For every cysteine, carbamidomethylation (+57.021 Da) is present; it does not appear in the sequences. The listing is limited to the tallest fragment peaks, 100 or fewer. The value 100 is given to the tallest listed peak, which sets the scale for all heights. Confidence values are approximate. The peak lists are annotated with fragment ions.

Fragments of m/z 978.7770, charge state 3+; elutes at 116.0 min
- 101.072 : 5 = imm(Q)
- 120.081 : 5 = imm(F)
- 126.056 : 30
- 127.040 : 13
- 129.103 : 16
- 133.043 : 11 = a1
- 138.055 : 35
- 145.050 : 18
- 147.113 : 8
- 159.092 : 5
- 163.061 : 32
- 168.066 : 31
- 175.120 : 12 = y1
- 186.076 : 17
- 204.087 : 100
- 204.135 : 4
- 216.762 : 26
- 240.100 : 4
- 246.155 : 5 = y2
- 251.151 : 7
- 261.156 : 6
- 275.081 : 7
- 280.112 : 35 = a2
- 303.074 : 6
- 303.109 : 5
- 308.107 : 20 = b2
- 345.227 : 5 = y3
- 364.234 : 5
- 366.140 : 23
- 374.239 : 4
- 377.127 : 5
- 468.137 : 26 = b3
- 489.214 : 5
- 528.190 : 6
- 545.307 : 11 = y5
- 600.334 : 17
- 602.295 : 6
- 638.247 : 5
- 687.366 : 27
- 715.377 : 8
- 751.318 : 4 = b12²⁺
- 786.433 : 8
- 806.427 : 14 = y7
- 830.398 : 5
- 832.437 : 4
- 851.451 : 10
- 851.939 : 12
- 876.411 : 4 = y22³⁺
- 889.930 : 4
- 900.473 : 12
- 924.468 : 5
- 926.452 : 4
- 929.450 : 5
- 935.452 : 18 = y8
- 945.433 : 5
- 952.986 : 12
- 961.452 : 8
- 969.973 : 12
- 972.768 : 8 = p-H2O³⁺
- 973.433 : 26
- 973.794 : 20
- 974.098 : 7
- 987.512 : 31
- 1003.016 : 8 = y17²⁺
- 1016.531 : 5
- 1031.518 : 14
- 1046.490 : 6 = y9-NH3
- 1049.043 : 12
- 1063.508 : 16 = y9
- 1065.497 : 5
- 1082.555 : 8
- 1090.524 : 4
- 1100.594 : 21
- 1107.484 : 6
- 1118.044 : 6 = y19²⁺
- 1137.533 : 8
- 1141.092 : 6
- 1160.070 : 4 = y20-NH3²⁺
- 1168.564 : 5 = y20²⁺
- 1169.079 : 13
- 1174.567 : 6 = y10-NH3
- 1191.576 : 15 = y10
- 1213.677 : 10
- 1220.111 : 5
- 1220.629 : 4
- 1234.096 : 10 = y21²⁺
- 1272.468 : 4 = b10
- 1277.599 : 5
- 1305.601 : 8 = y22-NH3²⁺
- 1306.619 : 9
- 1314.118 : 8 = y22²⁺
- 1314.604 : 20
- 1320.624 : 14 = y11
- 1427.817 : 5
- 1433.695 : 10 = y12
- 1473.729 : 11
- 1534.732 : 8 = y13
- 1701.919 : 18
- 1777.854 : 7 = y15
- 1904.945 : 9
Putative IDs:
#1 CFCMTDDKVDKTLEQQENFAEVAR (firm, 99%)
PTMs: only the fixed ones; Formula: C122H192N34O44S3; Theoretical neutral mass: 2933.2994 Da; Error: +3.3 ppm; Share of listed intensity explained: 27%; Backbone bonds with an ion: 18 of 23; Source protein: Ankyrin-2 (ANK2, Q01484); Protein positions: 1346-1369; Precursor neutral mass: 2933.309 Da; Residues the ladder does not order: C1-F2, K8-V9, N18-F19, A20-E21

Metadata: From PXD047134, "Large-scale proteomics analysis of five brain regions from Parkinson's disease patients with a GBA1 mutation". Sample organism: Homo sapiens. Sample conditions: material: brain tissue; clinical group: idiopathic Parkinson's disease. The proteins were cleaved with trypsin. For these measurements the instrument was Q Exactive HF and fragmentation was done by HCD.